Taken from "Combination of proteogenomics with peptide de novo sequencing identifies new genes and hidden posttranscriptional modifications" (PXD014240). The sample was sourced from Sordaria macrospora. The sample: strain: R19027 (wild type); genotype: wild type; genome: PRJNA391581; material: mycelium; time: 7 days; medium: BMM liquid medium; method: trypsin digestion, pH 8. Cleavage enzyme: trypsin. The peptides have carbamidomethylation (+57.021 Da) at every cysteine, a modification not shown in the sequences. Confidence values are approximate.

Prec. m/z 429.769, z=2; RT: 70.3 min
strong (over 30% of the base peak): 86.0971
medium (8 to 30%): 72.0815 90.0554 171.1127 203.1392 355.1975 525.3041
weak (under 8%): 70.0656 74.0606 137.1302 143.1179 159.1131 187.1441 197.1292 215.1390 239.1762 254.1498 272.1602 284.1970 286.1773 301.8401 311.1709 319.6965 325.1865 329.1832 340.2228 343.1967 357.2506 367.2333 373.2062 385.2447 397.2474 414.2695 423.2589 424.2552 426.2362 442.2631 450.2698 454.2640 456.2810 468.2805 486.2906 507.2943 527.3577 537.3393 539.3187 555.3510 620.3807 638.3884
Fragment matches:
90.0554,y1 +A
203.1392,y2 +I
171.1127,b2 +VA
284.1970,b3 +L
385.2447,b4 +T
442.2631,b5 +G
555.3510,b6 +L
286.1773,y3-H2O
456.2810,y5-H2O
367.2333,b4-H2O
424.2552,b5-H2O
537.3393,b6-H2O
638.3884,b7-H2O
143.1179,a2
357.2506,a4
414.2695,a5
527.3577,a6
187.1441,int LT-CO
197.1292,int LT-H2O
215.1390,int LT
254.1498,int LTG-H2O
272.1602,int LTG
343.1967,int ALTG
373.2062,int TGLT
72.0815,imm(V)
74.0606,imm(T)
86.0971,imm(L/I)
Possible identities:
  VALTGLTIA (near certain, 99%)
Modifications: none; Formula: C39H71N9O12; Calculated monoisotopic mass: 857.5222 Da; Backbone bonds with an ion: 7 of 8; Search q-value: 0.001; Source protein: ATP synthase subunit beta (SMACR_04164, A0A8S8ZKG8); Residues: 270-278; Species: Sordaria macrospora; Stretches of unproven order: V1-A2